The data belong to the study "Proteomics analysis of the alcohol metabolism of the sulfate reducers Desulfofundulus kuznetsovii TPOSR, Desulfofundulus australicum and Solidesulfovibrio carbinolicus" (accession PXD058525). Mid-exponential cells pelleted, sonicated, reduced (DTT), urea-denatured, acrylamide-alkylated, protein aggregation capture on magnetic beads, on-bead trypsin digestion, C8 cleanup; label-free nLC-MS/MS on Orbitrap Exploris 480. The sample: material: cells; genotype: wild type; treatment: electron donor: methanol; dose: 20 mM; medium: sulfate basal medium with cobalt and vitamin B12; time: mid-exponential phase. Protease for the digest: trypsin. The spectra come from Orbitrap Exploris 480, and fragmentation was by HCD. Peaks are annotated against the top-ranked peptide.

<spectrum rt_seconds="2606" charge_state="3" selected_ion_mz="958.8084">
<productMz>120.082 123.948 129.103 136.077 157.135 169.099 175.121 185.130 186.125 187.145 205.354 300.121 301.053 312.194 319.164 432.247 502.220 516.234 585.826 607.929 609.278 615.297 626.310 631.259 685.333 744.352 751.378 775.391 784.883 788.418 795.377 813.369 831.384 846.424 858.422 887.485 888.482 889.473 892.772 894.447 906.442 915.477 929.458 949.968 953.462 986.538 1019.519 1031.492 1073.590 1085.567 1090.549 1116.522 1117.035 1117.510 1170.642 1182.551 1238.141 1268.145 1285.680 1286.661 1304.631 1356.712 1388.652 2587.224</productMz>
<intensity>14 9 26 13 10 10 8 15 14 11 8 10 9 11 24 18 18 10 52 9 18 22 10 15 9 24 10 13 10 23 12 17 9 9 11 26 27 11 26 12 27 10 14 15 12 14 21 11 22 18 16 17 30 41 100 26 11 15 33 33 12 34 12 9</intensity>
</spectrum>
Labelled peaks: 319.164 is y3 +DGK, 432.247 is y4 +I, 788.418 is y7 +NEL, 887.485 is y8 +V, 986.538 is y9 +V, 1073.590 is y10 +S, 1170.642 is y11 +P, 585.826 is y11++, 1285.680 is y12 +D, 1356.712 is y13 +A, 185.130 is b2 +IA, 516.234 is b5 +SDE, 615.297 is b6 +V, 744.352 is b7 +E, 831.384 is b8 +S, 1116.522 is b11 +LGD, 129.103 is y1-H2O, 186.125 is y2-H2O, 813.369 is b8-H2O, 157.135 is a2, 300.121 is DPS internal, 888.482 is y8 isotope
Call: IASDEVESLGDTSTLADPSVVNELIDGK
Estimated confidence: 0.90
Competing matches: none in contention
Modifications: none | Elemental formula: C121H200N30O50 | Precursor mass error: +0.1 ppm | Share of listed intensity explained: 47% | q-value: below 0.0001 | Protein match: Acetyl-coenzyme A synthetase (acs, A0A4P6HJB5) | Residues: 628-655 | Residues whose order the peaks leave open: I1-A2, S3-E5, L9-D11, T12-L15, N22-L24, D26-K28